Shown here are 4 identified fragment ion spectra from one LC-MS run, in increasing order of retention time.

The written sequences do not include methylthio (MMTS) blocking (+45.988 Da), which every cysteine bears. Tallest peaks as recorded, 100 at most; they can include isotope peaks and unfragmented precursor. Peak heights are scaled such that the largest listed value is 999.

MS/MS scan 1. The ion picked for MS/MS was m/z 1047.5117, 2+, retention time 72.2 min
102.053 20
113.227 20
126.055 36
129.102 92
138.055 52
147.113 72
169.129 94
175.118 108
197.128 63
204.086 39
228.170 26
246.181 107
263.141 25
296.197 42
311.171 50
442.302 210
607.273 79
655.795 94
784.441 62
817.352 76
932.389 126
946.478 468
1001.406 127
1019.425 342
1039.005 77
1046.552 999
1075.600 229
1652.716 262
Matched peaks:
147.113: y1 +K
246.181: y2 +V
442.302: y4 +PV
784.441: y7 +PMN
1075.600: y10 +PPP
946.478: y17^2+
932.389: b8
1019.425: b9 +S
607.273: b11^2+ +PP
655.795: b12^2+ +P
1652.716: b15 +PMN
129.102: y1-H2O
228.170: y2-H2O
1001.406: b9-H2O
1039.005: precursor-NH3^2+
197.128: int PV
296.197: int PVV
311.171: int NPV
Proposed peptide: SDSREDEISPPPPMNPVVK (0.90)
Mass error: -0.5 ppm

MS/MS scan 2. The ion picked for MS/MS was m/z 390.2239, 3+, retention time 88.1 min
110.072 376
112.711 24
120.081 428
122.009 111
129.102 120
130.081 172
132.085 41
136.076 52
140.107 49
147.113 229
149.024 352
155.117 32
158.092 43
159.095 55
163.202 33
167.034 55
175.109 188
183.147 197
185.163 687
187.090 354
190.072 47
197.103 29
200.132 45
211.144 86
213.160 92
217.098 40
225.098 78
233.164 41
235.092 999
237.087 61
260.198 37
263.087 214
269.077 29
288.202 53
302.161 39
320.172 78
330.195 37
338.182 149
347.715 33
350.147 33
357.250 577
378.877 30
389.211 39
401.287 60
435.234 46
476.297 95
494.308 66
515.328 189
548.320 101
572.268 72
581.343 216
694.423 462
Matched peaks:
147.113: y1 +K
260.198: y2 +I
357.250: y3 +P
494.308: y4 +H
581.343: y5 +S
694.423: y6 +L
347.715: y6^2+
213.160: b2 +VI
129.102: y1-H2O
476.297: y4-H2O
185.163: a2
320.172: int LSH-H2O
338.182: int LSH
435.234: int LSHP
110.072: imm. H
Proposed peptide: VICILSHPIK (0.99)
Mass error: -0.8 ppm

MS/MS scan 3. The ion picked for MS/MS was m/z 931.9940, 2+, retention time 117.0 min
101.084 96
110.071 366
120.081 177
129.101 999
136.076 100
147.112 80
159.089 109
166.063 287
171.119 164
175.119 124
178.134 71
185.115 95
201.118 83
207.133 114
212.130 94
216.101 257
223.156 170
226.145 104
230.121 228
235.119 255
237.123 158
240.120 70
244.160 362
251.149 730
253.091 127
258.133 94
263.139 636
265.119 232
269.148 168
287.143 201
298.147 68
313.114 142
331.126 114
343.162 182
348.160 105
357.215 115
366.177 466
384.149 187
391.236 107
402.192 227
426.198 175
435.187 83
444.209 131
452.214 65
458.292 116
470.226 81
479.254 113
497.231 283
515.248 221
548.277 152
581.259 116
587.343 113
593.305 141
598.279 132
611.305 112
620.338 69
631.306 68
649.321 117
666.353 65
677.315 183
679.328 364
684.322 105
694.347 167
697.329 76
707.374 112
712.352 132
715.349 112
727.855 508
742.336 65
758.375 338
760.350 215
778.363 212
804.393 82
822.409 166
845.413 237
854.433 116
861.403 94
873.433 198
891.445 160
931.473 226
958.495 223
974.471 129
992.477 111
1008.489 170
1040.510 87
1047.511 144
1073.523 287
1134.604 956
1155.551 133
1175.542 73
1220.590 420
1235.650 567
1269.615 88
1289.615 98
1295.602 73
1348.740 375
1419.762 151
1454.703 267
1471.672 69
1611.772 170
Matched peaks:
147.112: y1 +K
458.292: y4 +TLP
587.343: y5 +E
1134.604: y10
1235.650: y11 +T
1348.740: y12 +L
1419.762: y13 +A
343.162: b3 +LDN
444.209: b4 +T
515.248: b5 +A
129.101: y1-H2O
666.353: y12-NH3^2+
426.198: b4-H2O
497.231: b5-H2O
611.305: b6-NH3
712.352: b7-NH3
136.076: imm. Y
Proposed peptide: LDNTALTPSSYIETLPK (0.99)
Mass error: +3.3 ppm

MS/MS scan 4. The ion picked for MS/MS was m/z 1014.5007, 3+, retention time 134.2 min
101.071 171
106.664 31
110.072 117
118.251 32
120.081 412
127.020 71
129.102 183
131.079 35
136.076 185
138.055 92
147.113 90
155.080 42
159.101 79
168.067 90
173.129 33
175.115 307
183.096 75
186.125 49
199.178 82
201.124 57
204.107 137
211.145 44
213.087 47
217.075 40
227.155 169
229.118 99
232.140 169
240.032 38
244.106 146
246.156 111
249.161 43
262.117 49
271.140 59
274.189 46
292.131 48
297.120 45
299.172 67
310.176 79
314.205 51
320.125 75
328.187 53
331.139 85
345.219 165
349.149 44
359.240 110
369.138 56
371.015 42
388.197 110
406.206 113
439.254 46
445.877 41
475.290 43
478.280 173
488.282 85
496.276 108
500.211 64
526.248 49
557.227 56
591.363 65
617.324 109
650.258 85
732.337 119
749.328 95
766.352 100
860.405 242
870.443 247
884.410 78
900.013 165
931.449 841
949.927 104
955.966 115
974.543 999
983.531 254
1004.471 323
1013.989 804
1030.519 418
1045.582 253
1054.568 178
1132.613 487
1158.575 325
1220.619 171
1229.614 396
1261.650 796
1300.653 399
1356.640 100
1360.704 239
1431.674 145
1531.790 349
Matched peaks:
246.156: y2 +AR
359.240: y3 +I
488.282: y4 +E
617.324: y5 +E
860.405: y7 +QD
931.449: y8 +A
1030.519: y9 +V
1158.575: y10 +Q
1229.614: y11 +A
1300.653: y12 +A
1431.674: y13 +M
870.443: b7
983.531: b8 +L
1054.568: b9 +A
271.140: int AAQ
299.172: int LAN
101.071: imm. Q
Proposed peptide: KLQEEELLANQADQMAAQVAQDEEIAR (0.99)
Mass error: +1.0 ppm

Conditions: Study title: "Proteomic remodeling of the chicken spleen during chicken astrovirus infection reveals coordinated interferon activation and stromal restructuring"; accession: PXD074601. Sample species: Gallus gallus. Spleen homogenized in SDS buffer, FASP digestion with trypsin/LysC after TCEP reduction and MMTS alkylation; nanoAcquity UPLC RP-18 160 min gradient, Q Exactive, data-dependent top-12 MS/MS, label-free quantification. Sample details: strain: specific-pathogen-free White Leghorn; material: spleen; time: 4 days post-infection. Protease: trypsin. Measurements were performed with Q Exactive as the instrument.